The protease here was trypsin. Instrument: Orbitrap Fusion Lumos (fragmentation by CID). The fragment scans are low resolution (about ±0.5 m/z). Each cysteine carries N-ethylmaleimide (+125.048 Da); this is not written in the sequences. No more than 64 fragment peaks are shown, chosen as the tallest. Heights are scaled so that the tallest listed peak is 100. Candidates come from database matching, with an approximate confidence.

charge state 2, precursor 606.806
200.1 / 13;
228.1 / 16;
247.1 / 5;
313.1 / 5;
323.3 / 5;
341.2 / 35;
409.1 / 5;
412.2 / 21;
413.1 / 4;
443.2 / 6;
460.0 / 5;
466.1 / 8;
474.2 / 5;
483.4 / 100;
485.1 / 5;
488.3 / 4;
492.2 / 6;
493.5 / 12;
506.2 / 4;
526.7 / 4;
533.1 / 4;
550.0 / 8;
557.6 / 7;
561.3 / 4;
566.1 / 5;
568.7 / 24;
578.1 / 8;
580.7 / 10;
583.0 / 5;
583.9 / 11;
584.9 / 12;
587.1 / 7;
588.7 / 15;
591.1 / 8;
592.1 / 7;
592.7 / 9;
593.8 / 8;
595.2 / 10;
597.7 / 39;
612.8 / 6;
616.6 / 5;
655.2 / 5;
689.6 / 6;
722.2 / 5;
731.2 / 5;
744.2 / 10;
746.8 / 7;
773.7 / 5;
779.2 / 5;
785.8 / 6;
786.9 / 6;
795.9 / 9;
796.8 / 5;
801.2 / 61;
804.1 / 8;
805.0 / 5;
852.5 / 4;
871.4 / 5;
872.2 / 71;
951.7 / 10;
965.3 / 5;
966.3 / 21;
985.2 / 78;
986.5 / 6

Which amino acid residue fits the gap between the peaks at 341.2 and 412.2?
Measured gap 71.0 versus residue mass 71.0: a match to alanine (A).

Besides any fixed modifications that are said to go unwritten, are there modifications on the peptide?
None to report.

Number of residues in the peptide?
Peptide length = 11 residues.

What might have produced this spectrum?
NLLAGMFGFDK (almost certain, 99%)

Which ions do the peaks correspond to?
200.1  a2
228.1  b2
313.1  a3
341.2  b3
409.1  y3
412.2  b4
413.1  b4 13C
466.1  y4
493.5  y9++
595.2  y5-H2O
597.7  precursor-H2O++
744.2  y6
801.2  y7
804.1  b8
805.0  b8 13C
872.2  y8
985.2  y9

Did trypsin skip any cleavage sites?
There are none.